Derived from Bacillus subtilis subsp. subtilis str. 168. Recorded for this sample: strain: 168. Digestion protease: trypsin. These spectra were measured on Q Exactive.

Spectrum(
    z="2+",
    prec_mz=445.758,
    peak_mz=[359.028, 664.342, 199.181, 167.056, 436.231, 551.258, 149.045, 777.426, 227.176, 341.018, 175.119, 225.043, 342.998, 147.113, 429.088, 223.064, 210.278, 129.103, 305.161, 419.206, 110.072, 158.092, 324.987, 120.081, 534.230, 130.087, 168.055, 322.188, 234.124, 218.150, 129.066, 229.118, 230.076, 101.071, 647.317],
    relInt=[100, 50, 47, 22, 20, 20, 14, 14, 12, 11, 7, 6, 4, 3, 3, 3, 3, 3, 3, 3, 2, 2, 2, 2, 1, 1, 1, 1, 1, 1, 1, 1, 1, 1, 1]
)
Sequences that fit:
1. LLIDNFR [99%]
Modifications: none
Formula: C41H67N11O11
Monoisotopic mass: 889.5022 Da
Intensity explained: 50%
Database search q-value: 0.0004
Protein: Glucose-6-phosphate 1-dehydrogenase (zwf, P54547)
Position in protein: 323-329
Measured neutral mass: 889.501 Da
Ion assignments: 175.119 [y(1)]; 322.188 [y(2)]; 436.231 [y(3)]; 551.258 [y(4)]; 664.342 [y(5)]; 777.426 [y(6)]; 227.176 [b(2)]; 158.092 [y(1)-NH3]; 305.161 [y(2)-NH3]; 419.206 [y(3)-NH3]; 534.230 [y(4)-NH3]; 647.317 [y(5)-NH3]; 199.181 [a(2)]; 229.118 [internal-ID]; 230.076 [internal-DN]; 120.081 [F immonium]